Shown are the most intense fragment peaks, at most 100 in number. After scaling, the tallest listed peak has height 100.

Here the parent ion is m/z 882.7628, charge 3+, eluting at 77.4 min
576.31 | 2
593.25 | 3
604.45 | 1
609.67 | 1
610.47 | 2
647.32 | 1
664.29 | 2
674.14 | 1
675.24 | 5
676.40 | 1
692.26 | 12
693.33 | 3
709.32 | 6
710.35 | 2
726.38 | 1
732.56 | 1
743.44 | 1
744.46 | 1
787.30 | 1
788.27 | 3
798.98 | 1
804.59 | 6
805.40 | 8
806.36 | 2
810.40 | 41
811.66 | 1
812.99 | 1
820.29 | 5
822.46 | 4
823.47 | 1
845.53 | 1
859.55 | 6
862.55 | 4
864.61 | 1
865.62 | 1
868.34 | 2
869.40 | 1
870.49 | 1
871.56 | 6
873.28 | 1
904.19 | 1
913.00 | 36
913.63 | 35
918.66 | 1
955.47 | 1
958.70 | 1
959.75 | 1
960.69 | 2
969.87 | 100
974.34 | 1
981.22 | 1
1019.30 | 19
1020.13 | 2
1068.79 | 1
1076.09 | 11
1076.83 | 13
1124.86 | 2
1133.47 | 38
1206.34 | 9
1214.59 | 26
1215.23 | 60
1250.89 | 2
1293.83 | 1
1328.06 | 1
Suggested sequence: AFYNNVLGEYEEYVTKLFGFDK
How sure: firm
Modified residues: none | Theoretical neutral mass: 2645.2690 Da | Error: -0.9 ppm | Explained intensity: 61% | Bonds covered: 8 of 21 | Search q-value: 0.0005 | Neutral mass: 2645.267 Da | Stretches of unproven order: A1-F2, G8-E9, Y10-D21
Assignments: 593.25 b5-NH3 | 692.26 b6-NH3 | 693.33 b6-NH3 M+1 | 805.40 b7-NH3 | 806.36 b7-NH3 M+1 | 810.40 y20^3 | 820.29 y13^2 | 822.46 b7 | 823.47 b7 M+1 | 862.55 b8-NH3 | 913.00 y15^2 | 969.87 y16^2 | 1019.30 y17^2 | 1076.09 y18^2 | 1133.47 y19^2 | 1214.59 y20^2 | 1250.89 b21^2

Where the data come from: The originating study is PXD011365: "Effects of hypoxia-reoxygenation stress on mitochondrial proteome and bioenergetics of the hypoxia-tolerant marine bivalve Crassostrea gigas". Sample origin: Magallana gigas. Protease: trypsin. Frag. method: CID. Low-resolution MS/MS; allow 0.5 m/z on fragment masses.